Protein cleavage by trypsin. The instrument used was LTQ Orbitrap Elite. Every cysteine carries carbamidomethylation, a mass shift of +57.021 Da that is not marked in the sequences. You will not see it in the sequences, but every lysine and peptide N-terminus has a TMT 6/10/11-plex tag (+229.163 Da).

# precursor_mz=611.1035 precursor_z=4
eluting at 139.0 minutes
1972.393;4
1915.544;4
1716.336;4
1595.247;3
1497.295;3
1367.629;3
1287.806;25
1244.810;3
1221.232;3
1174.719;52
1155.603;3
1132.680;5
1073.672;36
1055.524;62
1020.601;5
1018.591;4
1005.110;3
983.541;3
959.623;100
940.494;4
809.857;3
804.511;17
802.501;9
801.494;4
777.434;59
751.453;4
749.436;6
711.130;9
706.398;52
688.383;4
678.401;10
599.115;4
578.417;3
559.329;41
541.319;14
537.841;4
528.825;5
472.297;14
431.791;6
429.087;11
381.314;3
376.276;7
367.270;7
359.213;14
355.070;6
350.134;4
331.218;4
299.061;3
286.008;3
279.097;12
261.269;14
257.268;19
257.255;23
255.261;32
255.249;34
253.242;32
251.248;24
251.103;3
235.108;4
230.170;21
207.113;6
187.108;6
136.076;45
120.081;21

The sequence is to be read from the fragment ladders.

The precursor is at m/z 611.1035, its charge is 4+, and its neutral mass is 2440.385 Da.

y series | from C-terminus | start H2O + H+ (19.018):
y1 376.276: +357.258 = K(+229.16)
y? 959.623: +583.347 = a gap, left open
y? 1073.672: +114.049 = N
y? 1174.719: +101.047 = T
y? 1287.806: +113.087 = L/I
How far from the last y ion to MH+? 1153.59 = a gap, left open

b series, reading in from the N-terminus, initial value a proton (1.007):
b1 359.213: +358.206 = E with the terminal +229.16
b2 472.297: +113.084 = L/I
b3 559.329: +87.032 = S
b4 706.398: +147.069 = F
b5 777.434: +71.036 = A
b6 940.494: +163.060 = Y
b7 1055.524: +115.030 = D

Between the cleavages of b 1055.524 and y 1287.806, by the precursor mass: 99.07 = V

Putting the steps together: ELSFAYDVLTN[583.347]K. This is not a full sequence. I and L are not distinguished.

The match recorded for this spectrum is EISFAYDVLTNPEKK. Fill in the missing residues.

The gap of 583.347 is PEK[+229.1629], calculated 583.353.
Whole peptide: calculated 2440.382 Da, measured 2440.385.

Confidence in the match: near certain
Ions assigned:
immonium F: 120.081
immonium Y: 136.076
internal-SF-CO: 207.113
tag ion: 230.170
internal-SF: 235.108
internal-YD-CO: 251.103
internal-YD: 279.097
a1: 331.218
internal-AYD: 350.134
b1: 359.213
y2^2: 367.270
y1: 376.276
y3^2: 431.791
b2: 472.297
y5-NH3^2: 528.825
b3-H2O: 541.319
b3: 559.329
a4: 678.401
b4-H2O: 688.383
b4: 706.398
a5: 749.436
y9^2: 751.453
b5: 777.434
b6: 940.494
y4: 959.623
b7: 1055.524
y5: 1073.672
y6: 1174.719
y7: 1287.806